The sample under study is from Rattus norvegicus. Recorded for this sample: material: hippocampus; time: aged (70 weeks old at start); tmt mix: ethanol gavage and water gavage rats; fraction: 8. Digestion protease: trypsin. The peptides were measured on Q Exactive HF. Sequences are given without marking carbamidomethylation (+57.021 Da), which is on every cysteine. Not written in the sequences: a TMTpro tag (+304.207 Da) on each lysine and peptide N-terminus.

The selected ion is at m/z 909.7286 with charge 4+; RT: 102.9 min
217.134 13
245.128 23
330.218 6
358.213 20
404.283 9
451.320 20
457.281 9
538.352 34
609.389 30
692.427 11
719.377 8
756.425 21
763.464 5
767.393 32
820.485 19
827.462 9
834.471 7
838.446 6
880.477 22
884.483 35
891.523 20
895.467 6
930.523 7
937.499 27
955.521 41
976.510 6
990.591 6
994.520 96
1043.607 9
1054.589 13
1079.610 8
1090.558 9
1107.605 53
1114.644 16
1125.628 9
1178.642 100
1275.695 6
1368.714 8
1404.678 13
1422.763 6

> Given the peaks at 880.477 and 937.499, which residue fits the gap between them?
The gap equals 57.022 and corresponds to glycine (G), which has a residue mass of 57.021.

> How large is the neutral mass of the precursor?
3634.885 Da. Working: subtract the proton mass 1.00728 from the m/z, then multiply by 4.

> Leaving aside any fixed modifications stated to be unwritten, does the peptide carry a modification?
Yes, it is modified: oxidation on M3 and oxidation on M27.

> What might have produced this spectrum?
{"VSM(+15.99)ELGGLAPFIVFDSANVDQAVAGAM(+15.99)ASK": 0.99}

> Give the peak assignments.
b9 1178.64
b7 994.52
b8 1107.61
y7 955.52
y6 884.48
y2 538.35
b4 767.39
y3 609.39
b6 937.50
int. PF 245.13
b5 880.48
y4 756.43
y7-CH4SO 891.52
int. PFI 358.21
y1 451.32
y6-CH4SO 820.49
b9-CH4SO 1114.64
int. PF-CO 217.13
y8 1054.59
y4-CH4SO 692.43
y5 827.46
int. PFIV 457.28
b1 404.28
y9 1125.63
b8-CH4SO 1043.61
y11 1368.71
int. PFIVFD 719.38
a8 1079.61
b7-CH4SO 930.52
b10 1275.70
y8-CH4SO 990.59
b11 1422.76
b7-H2O 976.51
y5-CH4SO 763.46

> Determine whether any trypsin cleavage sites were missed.
No site was missed.

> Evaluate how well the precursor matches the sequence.
Expected m/z 909.7291; deviation -0.5 ppm.

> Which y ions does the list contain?
y1, y2, y3, y4, y5, y6, y7, y8, y9 and y11.